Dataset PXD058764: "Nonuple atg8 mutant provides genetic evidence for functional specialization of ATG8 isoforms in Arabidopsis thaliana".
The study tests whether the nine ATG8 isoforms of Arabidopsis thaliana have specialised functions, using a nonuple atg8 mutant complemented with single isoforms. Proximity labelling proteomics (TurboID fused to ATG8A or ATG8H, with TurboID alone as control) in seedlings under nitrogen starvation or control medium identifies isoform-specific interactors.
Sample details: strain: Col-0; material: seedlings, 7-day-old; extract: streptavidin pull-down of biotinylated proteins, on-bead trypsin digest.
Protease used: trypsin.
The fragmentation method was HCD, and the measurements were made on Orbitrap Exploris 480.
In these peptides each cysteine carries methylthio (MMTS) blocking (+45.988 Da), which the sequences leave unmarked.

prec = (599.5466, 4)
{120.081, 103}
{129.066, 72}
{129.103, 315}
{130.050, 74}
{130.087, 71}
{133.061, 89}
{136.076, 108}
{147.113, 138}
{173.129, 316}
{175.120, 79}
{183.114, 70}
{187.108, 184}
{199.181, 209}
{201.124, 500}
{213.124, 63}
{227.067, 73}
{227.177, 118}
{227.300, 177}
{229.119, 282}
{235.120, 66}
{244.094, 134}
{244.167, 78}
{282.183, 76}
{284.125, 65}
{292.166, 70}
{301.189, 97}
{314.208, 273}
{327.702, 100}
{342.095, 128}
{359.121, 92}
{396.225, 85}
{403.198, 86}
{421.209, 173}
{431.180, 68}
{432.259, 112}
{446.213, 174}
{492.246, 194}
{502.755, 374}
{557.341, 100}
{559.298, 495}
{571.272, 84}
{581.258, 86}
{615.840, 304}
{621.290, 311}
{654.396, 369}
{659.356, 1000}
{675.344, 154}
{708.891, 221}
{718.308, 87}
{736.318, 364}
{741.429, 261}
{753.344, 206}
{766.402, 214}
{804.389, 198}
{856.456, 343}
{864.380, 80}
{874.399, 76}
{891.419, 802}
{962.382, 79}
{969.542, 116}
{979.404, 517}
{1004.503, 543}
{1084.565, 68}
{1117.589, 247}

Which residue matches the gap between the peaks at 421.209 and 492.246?
Difference 71.037, in line with alanine (A) (residue mass 71.037).

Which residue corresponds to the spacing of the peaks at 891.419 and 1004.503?
A residue mass of 113.084, that of leucine or isoleucine (L/I), matches the observed gap of 113.084.

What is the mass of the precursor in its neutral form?
Neutral mass = 4 × (m/z − 1.00728) = 2394.157 Da.

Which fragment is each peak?
147.113 = y1+ +K, 432.259 = y3+ +RE, 675.344 = y5+ +QD, 804.389 = y6+ +E, 891.419 = y7+ +S, 446.213 = y7++, 1004.503 = y8+ +L, 502.755 = y8++, 1117.589 = y9+ +L, 559.298 = y9++, 615.840 = y10++ +L, 659.356 = y11++ +S, 708.891 = y12++ +V, 766.402 = y13++ +D, 292.166 = b2+ +KY, 421.209 = b3+ +E, 492.246 = b4+ +A, 621.290 = b5+ +E, 736.318 = b6+ +D, 864.380 = b7+ +Q, 979.404 = b8+ +D, 129.103 = y1-H2O+, 130.087 = y1-NH3+, 874.399 = y7-NH3+, 403.198 = b3-H2O+, 718.308 = b6-H2O+, 962.382 = b8-NH3+, 173.129 = internal-SL-CO, 183.114 = internal-SL-H2O, 187.108 = internal-VS, 199.181 = internal-LL-CO, 201.124 = internal-SL, 227.177 = internal-LL, 244.094 = internal-DQ, 314.208 = internal-SLL, 359.121 = internal-DQD, 136.076 = imm(Y)

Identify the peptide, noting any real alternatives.
KYEAEDQDVSLLLSEQDREK, 0.99

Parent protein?
Eukaryotic translation initiation factor 3 subunit B (TIF3B1, Q9C5Z1), residues 630 to 649; number of other genes with the same peptide: 2.

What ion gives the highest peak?
m/z 659.356 is assigned as y11++, that is, the last 11 residues (SLLLSEQDREK), charge 2+.

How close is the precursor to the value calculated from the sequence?
The m/z calculates to 599.5460, so the error is +0.9 ppm.